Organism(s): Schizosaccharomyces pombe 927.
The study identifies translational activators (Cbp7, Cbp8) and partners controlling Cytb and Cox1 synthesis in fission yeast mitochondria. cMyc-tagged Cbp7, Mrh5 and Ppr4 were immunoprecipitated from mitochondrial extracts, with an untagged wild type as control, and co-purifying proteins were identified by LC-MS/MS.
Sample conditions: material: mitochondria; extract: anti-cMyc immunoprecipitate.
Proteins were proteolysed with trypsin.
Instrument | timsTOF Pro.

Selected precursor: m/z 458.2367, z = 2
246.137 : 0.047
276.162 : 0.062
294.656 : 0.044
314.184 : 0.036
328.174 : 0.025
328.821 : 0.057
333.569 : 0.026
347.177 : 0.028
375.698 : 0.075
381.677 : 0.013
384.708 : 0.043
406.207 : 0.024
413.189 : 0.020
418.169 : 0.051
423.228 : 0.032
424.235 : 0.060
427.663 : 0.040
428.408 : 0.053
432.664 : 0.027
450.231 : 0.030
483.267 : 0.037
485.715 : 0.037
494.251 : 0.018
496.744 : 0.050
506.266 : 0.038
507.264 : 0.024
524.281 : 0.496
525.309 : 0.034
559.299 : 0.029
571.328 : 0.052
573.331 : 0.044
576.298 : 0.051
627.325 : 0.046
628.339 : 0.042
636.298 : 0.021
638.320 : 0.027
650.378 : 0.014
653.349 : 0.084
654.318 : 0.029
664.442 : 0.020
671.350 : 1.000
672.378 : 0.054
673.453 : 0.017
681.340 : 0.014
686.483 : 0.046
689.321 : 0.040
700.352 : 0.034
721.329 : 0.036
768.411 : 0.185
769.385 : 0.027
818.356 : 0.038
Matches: {"FPFTFTR": "99%"}
PTMs: none
Intensity explained: 60%
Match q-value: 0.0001
Organism: Schizosaccharomyces pombe
Ions assigned: 276.162 is y2 +TR, 423.228 is y3 +F, 524.281 is y4 +T, 671.350 is y5 +F, 768.411 is y6 +P, 384.708 is y6²⁺, 406.207 is y3-NH3, 506.266 is y4-H2O, 507.264 is y4-NH3, 653.349 is y5-H2O, 654.318 is y5-NH3, 375.698 is y6-H2O²⁺